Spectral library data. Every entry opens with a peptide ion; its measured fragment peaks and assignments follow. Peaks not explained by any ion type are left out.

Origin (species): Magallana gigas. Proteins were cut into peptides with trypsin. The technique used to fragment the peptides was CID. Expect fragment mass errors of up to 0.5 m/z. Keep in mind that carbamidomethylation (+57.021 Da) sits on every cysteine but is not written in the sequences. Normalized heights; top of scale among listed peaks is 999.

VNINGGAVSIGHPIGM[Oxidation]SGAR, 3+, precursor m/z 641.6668
• mass: 912.70 | RelativeIntensity: 89 | id: y19 2+
• mass: 855.69 | RelativeIntensity: 901 | id: y18 2+
• mass: 846.83 | RelativeIntensity: 123 | id: y18-H2O 2+ or y18-NH3 2+
• mass: 812.48 | RelativeIntensity: 35 | id: b9
• mass: 805.44 | RelativeIntensity: 38 | id: y8 isotope
• mass: 804.43 | RelativeIntensity: 77 | id: y8
• mass: 799.18 | RelativeIntensity: 999 | id: y17 2+
• mass: 742.15 | RelativeIntensity: 519 | id: y16 2+
• mass: 713.61 | RelativeIntensity: 140 | id: y15 2+
• mass: 649.63 | RelativeIntensity: 82 | id: y13 2+
• mass: 609.02 | RelativeIntensity: 92 | id: b13 2+ or y19 3+
• mass: 600.06 | RelativeIntensity: 214 | id: y12 2+ or b13-H2O 2+
• mass: 570.83 | RelativeIntensity: 127 | id: y18 3+
• mass: 441.37 | RelativeIntensity: 30 | id: b4
• mass: 327.31 | RelativeIntensity: 54 | id: b3
• mass: 214.09 | RelativeIntensity: 103 | id: b2
Estimated probability: 98%